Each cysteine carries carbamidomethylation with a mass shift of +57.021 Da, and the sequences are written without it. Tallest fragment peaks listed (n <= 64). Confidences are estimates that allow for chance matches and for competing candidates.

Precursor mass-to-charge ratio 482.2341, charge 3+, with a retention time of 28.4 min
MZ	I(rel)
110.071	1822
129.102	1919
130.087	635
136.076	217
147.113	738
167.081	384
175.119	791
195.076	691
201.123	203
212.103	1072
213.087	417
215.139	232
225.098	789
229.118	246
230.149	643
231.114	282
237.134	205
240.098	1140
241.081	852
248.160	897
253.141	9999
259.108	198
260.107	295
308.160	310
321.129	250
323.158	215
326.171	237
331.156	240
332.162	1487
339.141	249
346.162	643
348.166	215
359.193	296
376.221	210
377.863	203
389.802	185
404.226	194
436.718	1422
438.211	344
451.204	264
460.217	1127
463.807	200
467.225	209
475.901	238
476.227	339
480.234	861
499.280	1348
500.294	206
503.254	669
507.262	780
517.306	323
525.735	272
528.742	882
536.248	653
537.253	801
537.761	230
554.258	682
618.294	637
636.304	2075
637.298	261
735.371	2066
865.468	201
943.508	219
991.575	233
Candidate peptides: {"QEINSHVEMQTK with an M+1 precursor": 0.90}
Chemical formula: C59H98N18O22S
Monoisotopic mass: 1442.6824 Da
Matched intensity: 53%
Taxon: Homo sapiens
Peak identities:
110.07	Imm-H
129.10	y1-H2O
130.09	y1-NH3
147.11	y1
201.12	VE-CO internal
225.10	SH internal
229.12	VE internal
230.15	y2-H2O
237.13	HV internal
240.10	b2-H2O
241.08	b2-NH3
248.16	y2
260.11	MQ internal
321.13	NSH-H2O internal
339.14	NSH internal
346.16	b6-H2O(2+)
359.19	y3-NH3
376.22	y3
436.72	y7(2+)
438.21	NSHV internal
460.22	b8-H2O(2+)
467.23	b4-H2O
475.90	prec-H2O(3+)
476.23	prec-NH3(3+)
480.23	y8(2+)
507.26	y4
525.74	b9-H2O(2+)
528.74	y9-NH3(2+)
537.25	y9(2+)
554.26	b5-H2O
618.29	y5-H2O
636.30	y5
735.37	y6

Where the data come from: Sample: Homo sapiens. Digestion enzyme: trypsin. How were the ions fragmented? By HCD.